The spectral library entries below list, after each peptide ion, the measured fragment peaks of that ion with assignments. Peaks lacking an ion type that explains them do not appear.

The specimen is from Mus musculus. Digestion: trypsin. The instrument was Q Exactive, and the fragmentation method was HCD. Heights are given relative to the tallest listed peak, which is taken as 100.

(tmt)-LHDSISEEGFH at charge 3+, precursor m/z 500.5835
<pre>
pic 102.055 / 5 (E immonium)
pic 110.072 / 100 (H immonium)
pic 120.081 / 22 (F immonium)
pic 156.077 / 86 (y1)
pic 173.128 / 7 (SI-CO internal)
pic 187.072 / 3 (EG internal)
pic 189.087 / 7 (SE-CO internal)
pic 199.071 / 2 (SE-H2O internal)
pic 201.123 / 1 (SI internal)
pic 203.066 / 6 (DS internal)
pic 217.082 / 7 (SE internal)
pic 230.170 / 40 (tag ion)
pic 240.660 / 50 (b2++)
pic 253.093 / 4 (HD internal)
pic 285.134 / 4 (y2-H2O)
pic 298.174 / 49 (b3++)
pic 303.145 / 6 (y2)
pic 315.259 / 19 (a1)
pic 332.684 / 22 (b4-H2O++)
pic 341.690 / 26 (b4++)
pic 343.254 / 47 (b1)
pic 360.167 / 7 (y3)
pic 403.144 / 3 (SEEG internal)
pic 432.743 / 3 (b6-H2O++)
pic 452.319 / 7 (a2)
pic 471.200 / 5 (y4-H2O)
pic 480.314 / 20 (b2)
pic 489.210 / 5 (y4)
pic 595.340 / 22 (b3)
pic 654.375 / 1 (a4)
pic 664.360 / 8 (b4-H2O)
pic 682.372 / 9 (b4)
pic 687.271 / 2 (y6-H2O)
pic 705.283 / 5 (y6)
</pre>
Assignment confidence: 0.99